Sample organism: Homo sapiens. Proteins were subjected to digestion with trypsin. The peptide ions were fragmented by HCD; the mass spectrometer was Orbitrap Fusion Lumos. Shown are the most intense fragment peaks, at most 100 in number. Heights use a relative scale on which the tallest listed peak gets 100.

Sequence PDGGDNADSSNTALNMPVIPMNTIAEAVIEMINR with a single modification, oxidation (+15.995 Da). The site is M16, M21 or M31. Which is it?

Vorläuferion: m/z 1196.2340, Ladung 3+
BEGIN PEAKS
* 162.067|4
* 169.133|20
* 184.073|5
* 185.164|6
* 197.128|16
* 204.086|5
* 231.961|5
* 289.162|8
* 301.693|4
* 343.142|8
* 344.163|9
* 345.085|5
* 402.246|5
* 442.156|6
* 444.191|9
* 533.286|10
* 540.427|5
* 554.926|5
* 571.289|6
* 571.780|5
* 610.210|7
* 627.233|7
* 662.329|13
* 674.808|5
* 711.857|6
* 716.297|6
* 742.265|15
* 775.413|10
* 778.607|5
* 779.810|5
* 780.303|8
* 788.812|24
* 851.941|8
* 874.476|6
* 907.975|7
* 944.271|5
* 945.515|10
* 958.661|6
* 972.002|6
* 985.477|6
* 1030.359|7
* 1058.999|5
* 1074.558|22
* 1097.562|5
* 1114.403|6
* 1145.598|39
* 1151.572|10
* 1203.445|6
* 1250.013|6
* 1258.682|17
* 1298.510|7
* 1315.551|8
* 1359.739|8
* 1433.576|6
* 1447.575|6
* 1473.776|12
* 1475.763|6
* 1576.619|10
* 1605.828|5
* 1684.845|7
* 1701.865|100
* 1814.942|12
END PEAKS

The modification lies on M16, hence PDGGDNADSSNTALNM[+15.9949]PVIPMNTIAEAVIEMINR. It is M16, and not M21, that fits b16 at 1576.619, y15 at 1701.865 and y16 at 1814.942. The evidence from y9 at 1074.558, y10 at 1145.598 and y15 at 1701.865 fits M16 and not M31.

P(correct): 99%
Identified fragments: 1701.865 y15 | 1145.598 y10 | 1074.558 y9 | 169.133 PV-CO internal | 1258.682 y11 | 197.128 PV internal | 742.265 b8 | 662.329 y5 | 1814.942 y16 | 1473.776 y13 | 533.286 y4 | 945.515 y8 | 1576.619 b16 | 775.413 y6 | 444.191 PMNT internal | 344.163 M[+15.9949]PV internal | 1359.739 y12 | 1315.551 b14 | 343.142 PMN internal | 289.162 y2 | 1684.845 y15-NH3 | 627.233 b7 | 610.210 b7-NH3 | 1030.359 b11 | 907.975 y16^2+ | 1298.510 b14-NH3 | 874.476 y7 | 1114.403 b12-NH3 | 442.156 b5 | 402.246 y3